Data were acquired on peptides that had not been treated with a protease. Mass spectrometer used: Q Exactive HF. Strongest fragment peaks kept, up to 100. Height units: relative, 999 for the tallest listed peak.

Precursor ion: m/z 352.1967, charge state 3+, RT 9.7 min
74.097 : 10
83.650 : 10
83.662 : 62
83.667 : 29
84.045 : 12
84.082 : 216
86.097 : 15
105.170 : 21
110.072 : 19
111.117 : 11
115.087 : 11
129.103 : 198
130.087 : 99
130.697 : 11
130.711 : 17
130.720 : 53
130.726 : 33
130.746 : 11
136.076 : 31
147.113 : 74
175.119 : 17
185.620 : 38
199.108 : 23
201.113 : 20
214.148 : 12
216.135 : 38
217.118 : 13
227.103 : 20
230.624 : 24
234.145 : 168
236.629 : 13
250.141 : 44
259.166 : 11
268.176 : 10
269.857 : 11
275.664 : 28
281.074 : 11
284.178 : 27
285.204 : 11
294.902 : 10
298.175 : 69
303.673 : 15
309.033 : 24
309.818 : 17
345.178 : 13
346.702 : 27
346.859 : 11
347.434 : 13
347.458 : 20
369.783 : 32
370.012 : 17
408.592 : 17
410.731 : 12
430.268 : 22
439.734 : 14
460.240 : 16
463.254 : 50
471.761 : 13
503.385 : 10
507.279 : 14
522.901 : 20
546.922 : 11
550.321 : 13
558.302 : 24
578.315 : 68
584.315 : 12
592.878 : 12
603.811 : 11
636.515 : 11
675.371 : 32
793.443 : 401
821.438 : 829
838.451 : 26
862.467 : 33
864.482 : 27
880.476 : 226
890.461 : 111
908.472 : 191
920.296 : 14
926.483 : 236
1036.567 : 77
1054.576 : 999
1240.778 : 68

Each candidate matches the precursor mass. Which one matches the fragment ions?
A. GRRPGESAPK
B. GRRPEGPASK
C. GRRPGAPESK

C fits best. A count of matched b and y ions gives 4 for A, 5 for B and 9 for C.

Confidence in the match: 99%
Assigned peaks: 1054.576 is precursor; 821.438 is b8; 793.443 is a8; 880.476 is a9; 84.082 is K-17 immonium; 129.103 is y1-18; 908.472 is b9; 234.145 is y2; 890.461 is b9-18; 130.087 is y1-17; 147.113 is y1; 298.175 is b6^2; 578.315 is b6-17; 216.135 is y2-18; 185.620 is b3^2; 675.371 is b7-17; 346.702 is b7^2; 230.624 is y4^2; 460.240 is y4; 507.279 is b5-17; 345.178 is y3-18; 217.118 is y2-17; 84.045 is E-18 immonium